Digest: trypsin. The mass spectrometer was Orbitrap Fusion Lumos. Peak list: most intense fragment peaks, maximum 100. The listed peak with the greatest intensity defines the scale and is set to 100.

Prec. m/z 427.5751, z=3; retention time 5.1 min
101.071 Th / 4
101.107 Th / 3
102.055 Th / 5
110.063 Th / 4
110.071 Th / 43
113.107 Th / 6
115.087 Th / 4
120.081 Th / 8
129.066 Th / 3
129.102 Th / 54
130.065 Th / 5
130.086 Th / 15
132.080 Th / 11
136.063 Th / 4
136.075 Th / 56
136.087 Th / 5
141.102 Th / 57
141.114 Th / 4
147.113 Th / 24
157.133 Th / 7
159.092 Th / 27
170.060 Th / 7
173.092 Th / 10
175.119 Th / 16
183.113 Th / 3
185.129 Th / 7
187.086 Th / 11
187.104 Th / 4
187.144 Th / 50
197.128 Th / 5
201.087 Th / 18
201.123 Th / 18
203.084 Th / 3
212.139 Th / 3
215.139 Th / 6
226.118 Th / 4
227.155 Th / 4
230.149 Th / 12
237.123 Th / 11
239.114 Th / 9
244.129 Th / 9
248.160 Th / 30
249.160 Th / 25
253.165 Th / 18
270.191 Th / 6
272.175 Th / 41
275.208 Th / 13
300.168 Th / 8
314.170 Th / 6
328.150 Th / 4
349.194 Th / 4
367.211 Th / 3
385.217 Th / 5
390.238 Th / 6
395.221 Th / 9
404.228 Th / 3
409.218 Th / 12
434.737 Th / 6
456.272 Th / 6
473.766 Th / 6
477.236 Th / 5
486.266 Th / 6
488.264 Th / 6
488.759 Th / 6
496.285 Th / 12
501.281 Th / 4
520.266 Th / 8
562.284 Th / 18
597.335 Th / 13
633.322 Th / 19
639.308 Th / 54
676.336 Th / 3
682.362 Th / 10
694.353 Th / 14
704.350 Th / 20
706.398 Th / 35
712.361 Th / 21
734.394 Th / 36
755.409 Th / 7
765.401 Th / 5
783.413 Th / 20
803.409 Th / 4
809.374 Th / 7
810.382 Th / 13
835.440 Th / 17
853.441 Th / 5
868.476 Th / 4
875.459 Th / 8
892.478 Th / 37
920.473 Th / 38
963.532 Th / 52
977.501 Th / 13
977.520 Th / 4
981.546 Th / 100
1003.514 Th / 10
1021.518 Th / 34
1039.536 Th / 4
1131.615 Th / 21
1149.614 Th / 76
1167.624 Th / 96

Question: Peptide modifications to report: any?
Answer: No modifications to list.

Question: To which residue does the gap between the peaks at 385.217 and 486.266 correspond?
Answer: The gap equals 101.049 and corresponds to threonine (T), which has a residue mass of 101.048.

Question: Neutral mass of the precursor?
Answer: M = (m/z − 1.00728) × 3 = 1279.703 Da.

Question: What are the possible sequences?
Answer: LWLRPETHTK
Confidence: firm, 99%

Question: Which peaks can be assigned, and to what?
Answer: 101.107 K immonium, 102.055 E immonium, 110.071 H immonium, 129.102 y1-H2O, 130.086 y1-NH3, 147.113 y1, 159.092 W immonium, 230.149 y2-H2O, 248.160 y2, 272.175 a2, 300.168 b2, 328.150 internal PET, 367.211 y3-H2O, 385.217 y3, 434.737 y7 2+, 456.272 internal WLR, 486.266 y4, 496.285 internal LRPE, 694.353 y6-H2O, 712.361 y6, 963.532 y8-H2O, 981.546 y8, 1149.614 y9-H2O, 1167.624 y9

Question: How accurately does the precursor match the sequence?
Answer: Theoretical m/z = 427.5752, thus error = -0.2 ppm.

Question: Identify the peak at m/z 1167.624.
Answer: Peak at m/z 1167.624, assigned y9: the last 9 residues (WLRPETHTK), charge 1+.